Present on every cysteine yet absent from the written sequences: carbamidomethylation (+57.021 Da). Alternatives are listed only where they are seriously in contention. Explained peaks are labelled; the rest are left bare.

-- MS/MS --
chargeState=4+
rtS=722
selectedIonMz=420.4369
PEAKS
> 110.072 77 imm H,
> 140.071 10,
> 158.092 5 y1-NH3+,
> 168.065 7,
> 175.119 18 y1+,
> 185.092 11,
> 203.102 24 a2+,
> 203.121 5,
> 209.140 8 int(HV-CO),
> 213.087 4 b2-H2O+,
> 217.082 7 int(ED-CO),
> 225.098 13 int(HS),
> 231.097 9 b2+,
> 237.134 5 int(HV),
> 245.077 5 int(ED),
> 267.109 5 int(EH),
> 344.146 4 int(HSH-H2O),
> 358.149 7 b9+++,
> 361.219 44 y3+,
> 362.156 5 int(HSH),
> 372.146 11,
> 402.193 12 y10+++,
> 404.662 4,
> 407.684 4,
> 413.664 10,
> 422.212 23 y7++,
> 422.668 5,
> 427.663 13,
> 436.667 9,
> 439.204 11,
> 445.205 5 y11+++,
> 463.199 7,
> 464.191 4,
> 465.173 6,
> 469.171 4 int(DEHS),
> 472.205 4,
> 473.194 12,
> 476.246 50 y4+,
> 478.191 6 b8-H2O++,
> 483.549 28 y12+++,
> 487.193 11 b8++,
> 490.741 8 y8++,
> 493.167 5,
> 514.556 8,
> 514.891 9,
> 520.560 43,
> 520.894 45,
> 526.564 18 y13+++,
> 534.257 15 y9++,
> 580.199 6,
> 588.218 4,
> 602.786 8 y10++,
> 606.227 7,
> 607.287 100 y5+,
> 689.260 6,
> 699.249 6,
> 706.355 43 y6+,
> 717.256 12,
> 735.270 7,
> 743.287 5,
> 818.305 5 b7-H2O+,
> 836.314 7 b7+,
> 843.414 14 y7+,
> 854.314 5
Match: TEDEHSHHVMDSVR (prob. 99%)
Molecular formula: C67H103N23O26S
Monoisotopic mass: 1677.7165 Da
Explained intensity: 67%
Backbone bonds with an ion: 12 of 13
From protein: Tetratricopeptide repeat protein 5 (TTC5, Q8N0Z6)
Protein positions: 153-166
Species: Homo sapiens
Precursor neutral mass: 1677.718 Da
Stretches of unproven order: S12-V13

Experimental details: Species of origin: Homo sapiens. Which fragmentation method? HCD.